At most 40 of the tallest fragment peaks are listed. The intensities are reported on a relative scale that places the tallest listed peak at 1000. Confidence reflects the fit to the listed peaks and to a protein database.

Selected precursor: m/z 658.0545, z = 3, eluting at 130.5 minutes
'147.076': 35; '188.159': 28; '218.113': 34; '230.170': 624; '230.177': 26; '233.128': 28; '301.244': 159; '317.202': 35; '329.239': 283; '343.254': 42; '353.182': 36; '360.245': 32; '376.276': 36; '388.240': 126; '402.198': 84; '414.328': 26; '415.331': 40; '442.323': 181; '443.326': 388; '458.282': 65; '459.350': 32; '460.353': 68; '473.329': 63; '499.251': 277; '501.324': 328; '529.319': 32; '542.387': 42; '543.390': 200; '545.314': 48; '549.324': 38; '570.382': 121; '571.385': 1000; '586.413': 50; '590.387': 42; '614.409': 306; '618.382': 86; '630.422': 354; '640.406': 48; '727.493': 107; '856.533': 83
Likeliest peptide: (tmt)-SALLLEPYK(tmt)PPSAQ
Match probability: 99%
Runners-up: none
Formula: C86[13C]8H152N18[15N]2O25 | Calculated mass: 1971.1447 Da | Mass error: -1.5 ppm | Matched intensity: 41% | Cleavages seen: 10 of 13 | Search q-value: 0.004 | Observed mass: 1971.142 Da | Stretches of unproven order: P7-K9, P11-S12
Identified fragments: 147.076 is y1, 218.113 is y2, 230.170 is cleaved tag, 317.202 is b1, 353.182 is internal PPSA, 360.245 is a2, 388.240 is b2, 402.198 is y4, 473.329 is a3, 499.251 is y5, 501.324 is b3, 586.413 is a4, 614.409 is b4, 618.382 is internal PYK(tmt), 727.493 is b5, 856.533 is b6

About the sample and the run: Organism(s): Sus scrofa domesticus. Sample details: material: lung tissue; tmt mix: control and hydrogen sulfide inhalation lung samples; fraction: fraction 4. Digestion enzyme: trypsin. The fragmentation method was HCD, and the measurements were made on Orbitrap Fusion Lumos.